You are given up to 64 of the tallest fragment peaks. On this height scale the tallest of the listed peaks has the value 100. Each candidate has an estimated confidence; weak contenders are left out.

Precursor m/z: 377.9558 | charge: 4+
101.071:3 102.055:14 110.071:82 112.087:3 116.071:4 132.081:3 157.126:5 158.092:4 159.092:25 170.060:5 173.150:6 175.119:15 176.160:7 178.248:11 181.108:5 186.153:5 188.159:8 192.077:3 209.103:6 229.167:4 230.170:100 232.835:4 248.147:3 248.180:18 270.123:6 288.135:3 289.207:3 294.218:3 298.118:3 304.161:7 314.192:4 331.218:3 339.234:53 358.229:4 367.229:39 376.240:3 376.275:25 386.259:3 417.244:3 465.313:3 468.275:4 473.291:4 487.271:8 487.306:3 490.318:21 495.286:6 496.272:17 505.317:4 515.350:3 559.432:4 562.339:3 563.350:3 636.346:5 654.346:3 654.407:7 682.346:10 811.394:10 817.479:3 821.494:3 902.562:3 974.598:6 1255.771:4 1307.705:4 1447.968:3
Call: [TMT6plex]-HEWEAHNK[TMT6plex] (99%)
Mods: a TMT 6/10/11-plex tag on the N-terminus and a TMT 6/10/11-plex tag on K8
Calculated monoisotopic mass: 1507.7938 Da
Precursor mass error: +0.2 ppm
Matched intensity: 65%
Bond coverage: 7 of 7
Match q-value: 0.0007
Peak labels:
* 230.170 = intact tag
* 110.071 = H immonium
* 339.234 = a1
* 367.229 = b1
* 376.275 = y1
* 159.092 = W immonium
* 490.318 = y2
* 496.272 = b2
* 102.055 = E immonium
* 682.346 = b3
* 811.394 = b4
* 209.103 = int AH
* 181.108 = int AH-CO
* 473.291 = y2-NH3
* 314.192 = y3++
* 468.275 = a2

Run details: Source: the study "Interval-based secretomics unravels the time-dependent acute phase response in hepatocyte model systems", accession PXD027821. Derived from Homo sapiens. Recorded for this sample: material: secretome (cell culture supernatant). For digestion, trypsin was used. Instrument = Q Exactive.